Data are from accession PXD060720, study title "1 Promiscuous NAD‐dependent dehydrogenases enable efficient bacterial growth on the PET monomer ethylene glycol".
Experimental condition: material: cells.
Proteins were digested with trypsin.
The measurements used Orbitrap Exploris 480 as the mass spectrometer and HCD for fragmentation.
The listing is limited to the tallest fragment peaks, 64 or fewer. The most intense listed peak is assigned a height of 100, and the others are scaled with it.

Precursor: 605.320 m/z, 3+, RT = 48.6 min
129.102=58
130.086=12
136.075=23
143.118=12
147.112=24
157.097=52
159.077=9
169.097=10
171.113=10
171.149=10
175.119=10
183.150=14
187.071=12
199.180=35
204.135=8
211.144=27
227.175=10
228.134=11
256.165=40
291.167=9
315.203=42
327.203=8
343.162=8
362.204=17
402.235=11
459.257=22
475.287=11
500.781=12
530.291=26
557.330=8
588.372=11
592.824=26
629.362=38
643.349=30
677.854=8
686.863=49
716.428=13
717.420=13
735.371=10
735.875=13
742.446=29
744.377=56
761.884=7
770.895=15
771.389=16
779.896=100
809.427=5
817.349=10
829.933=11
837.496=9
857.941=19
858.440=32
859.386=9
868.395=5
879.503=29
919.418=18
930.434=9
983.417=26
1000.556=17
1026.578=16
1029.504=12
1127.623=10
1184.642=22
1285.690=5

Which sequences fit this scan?
VGVADSTGTFHIVAGSPAK
Est. probability: 99%
Competing matches: n/a

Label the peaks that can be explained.
y1 = 147.112; y3 = 315.203; y4 = 402.235; y5 = 459.257; y6 = 530.291; y7 = 629.362; y8 = 742.446; y9 = 879.503; y10 = 1026.578; y11 = 1127.623; y12 = 1184.642; y12^2 = 592.824; y13 = 1285.690; y13^2 = 643.349; y14^2 = 686.863; y15^2 = 744.377; y16^2 = 779.896; y18^2 = 857.941; b2 = 157.097; b3 = 256.165; b4 = 327.203; y1-17 = 130.086; y14-18^2 = 677.854; y15-18^2 = 735.371; y16-18^2 = 770.895; y16-17^2 = 771.389; a2 = 129.102; int VA-28 = 143.118; int TG = 159.077; int PA = 169.097; int VA = 171.113; int AD = 187.071; int GVA = 228.134; int GVAD = 343.162; y15-18^2 iso1 = 735.875; y18^2 iso1 = 858.440

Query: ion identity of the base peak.
m/z 779.896 is labelled y16^2, which refers to the last 16 residues (ADSTGTFHIVAGSPAK), charge 2+.

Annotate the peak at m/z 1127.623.
m/z 1127.623 = y11; the last 11 residues (TFHIVAGSPAK), charge 1+.